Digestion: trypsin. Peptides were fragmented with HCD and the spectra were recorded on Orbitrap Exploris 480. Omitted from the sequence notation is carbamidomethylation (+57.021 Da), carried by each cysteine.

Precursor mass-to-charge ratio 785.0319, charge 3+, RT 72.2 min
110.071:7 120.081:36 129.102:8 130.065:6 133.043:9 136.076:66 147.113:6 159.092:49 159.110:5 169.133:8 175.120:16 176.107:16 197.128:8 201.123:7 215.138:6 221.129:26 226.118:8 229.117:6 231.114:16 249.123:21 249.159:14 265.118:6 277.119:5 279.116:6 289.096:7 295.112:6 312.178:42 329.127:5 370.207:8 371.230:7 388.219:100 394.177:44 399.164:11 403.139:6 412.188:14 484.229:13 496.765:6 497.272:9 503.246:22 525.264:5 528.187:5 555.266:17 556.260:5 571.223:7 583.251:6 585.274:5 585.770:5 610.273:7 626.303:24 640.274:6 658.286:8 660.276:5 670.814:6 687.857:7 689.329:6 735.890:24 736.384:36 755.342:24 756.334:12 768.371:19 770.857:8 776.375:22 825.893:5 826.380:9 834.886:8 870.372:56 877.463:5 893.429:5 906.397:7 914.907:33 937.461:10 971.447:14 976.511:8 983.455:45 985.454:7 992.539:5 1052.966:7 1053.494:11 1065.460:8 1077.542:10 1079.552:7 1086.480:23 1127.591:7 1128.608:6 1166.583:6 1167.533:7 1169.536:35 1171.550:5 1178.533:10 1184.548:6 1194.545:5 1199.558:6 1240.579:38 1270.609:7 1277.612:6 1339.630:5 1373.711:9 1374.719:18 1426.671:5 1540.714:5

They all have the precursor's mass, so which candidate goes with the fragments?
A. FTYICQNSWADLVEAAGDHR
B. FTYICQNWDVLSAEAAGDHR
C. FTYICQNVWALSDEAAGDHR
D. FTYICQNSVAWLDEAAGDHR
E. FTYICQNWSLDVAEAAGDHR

The answer is FTYICQNSVAWLDEAAGDHR, option D. Series b and y, matched ions: 17 for A, 18 for B, 17 for C, 23 for D and 18 for E.

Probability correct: 0.99
Ions assigned: 110.071 [imm. H], 120.081 [imm. F], 133.043 [imm. C(cam)], 136.076 [imm. Y], 159.092 [imm. W], 175.120 [y1], 201.123 [int. LD-CO], 221.129 [a2], 229.117 [int. LD], 231.114 [b2-H2O], 249.123 [b2], 265.118 [int. TY], 289.096 [int. CQ], 312.178 [y2], 394.177 [b3-H2O], 403.139 [int. CQN], 412.188 [b3], 484.229 [y4], 497.272 [a4], 525.264 [b4], 555.266 [y5], 585.274 [y10++], 626.303 [y6], 755.342 [y7], 770.857 [y14++], 825.893 [y15-H2O++], 826.380 [y15-NH3++], 834.886 [y15++], 870.372 [y8], 906.397 [y16-NH3++], 914.907 [y16++], 971.447 [y17++], 983.455 [y9], 1052.966 [y18++], 1167.533 [b10-NH3], 1169.536 [y10], 1184.548 [b10], 1240.579 [y11], 1339.630 [y12], 1426.671 [y13], 1540.714 [y14]